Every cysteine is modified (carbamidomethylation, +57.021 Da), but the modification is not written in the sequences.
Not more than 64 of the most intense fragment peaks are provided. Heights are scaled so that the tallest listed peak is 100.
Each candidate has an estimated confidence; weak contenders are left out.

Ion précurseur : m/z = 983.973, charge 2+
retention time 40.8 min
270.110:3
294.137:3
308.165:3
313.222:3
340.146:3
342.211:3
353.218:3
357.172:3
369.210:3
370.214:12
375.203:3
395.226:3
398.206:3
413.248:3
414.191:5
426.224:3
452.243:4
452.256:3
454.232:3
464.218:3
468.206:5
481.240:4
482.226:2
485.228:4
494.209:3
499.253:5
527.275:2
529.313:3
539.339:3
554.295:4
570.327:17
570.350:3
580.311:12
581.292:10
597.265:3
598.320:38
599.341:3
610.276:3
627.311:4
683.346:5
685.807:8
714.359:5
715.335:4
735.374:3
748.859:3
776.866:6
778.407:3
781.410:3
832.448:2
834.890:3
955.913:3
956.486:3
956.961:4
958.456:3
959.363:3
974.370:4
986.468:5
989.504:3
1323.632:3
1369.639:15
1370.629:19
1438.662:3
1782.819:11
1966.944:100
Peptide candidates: {"LAGQEVPAW[Trp->Kynurenin]DDVETSFAK": "low"}
Measured neutral mass: 1965.931 Da
Annotated peaks:
270.110:3 (unassigned)
294.137:3 (unassigned)
308.165:3 (unassigned)
313.222:3 (unassigned)
340.146:3 (unassigned)
342.211:3 (unassigned)
353.218:3 (unassigned)
357.172:3 (unassigned)
369.210:3 (unassigned)
370.214:12 (b4)
375.203:3 (unassigned)
395.226:3 (unassigned)
398.206:3 (unassigned)
413.248:3 (unassigned)
414.191:5 (unassigned)
426.224:3 (unassigned)
452.243:4 (unassigned)
452.256:3 (y4)
454.232:3 (QEVP internal)
464.218:3 (unassigned)
468.206:5 (unassigned)
481.240:4 (b5-H2O)
482.226:2 (b5-NH3)
485.228:4 (unassigned)
494.209:3 (unassigned)
499.253:5 (b5)
527.275:2 (unassigned)
529.313:3 (unassigned)
539.339:3 (unassigned)
554.295:4 (unassigned)
570.327:17 (a6)
570.350:3 (unassigned)
580.311:12 (b6-H2O)
581.292:10 (b6-NH3)
597.265:3 (unassigned)
598.320:38 (b6)
599.341:3 (unassigned)
610.276:3 (unassigned)
627.311:4 (unassigned)
683.346:5 (unassigned)
685.807:8 (unassigned)
714.359:5 (unassigned)
715.335:4 (unassigned)
735.374:3 (unassigned)
748.859:3 (unassigned)
776.866:6 (unassigned)
778.407:3 (unassigned)
781.410:3 (y7)
832.448:2 (unassigned)
834.890:3 (unassigned)
955.913:3 (unassigned)
956.486:3 (b9)
956.961:4 (unassigned)
958.456:3 (unassigned)
959.363:3 (unassigned)
974.370:4 (unassigned)
986.468:5 (unassigned)
989.504:3 (unassigned)
1323.632:3 (unassigned)
1369.639:15 (y12)
1370.629:19 (unassigned)
1438.662:3 (unassigned)
1782.819:11 (y16)
1966.944:100 (precursor)

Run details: Sample origin: Caulobacter vibrioides NA1000. Digestion protease: trypsin. These spectra were measured on timsTOF Pro.